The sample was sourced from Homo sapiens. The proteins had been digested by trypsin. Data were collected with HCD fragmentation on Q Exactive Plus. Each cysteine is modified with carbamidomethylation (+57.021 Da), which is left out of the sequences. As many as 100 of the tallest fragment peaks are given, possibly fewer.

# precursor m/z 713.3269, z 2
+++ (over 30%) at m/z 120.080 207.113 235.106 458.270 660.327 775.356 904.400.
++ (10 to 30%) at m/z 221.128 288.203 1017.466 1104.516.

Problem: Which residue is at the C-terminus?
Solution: Arginine, R.

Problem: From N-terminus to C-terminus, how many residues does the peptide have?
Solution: Peptide length = 13 residues.

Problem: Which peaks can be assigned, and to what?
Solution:
458.270  y4
660.327  y6
775.356  y7
904.400  y8
1017.466  y9
1104.516  y10
235.106  b2
207.113  a2
120.080  imm(F)

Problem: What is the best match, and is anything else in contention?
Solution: FSSSIEN(deam)SDSPVR (confidence 99%)

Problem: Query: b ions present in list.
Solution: b2.

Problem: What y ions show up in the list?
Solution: y4, y6, y7, y8, y9 and y10.

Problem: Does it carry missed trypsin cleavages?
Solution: The peptide contains none.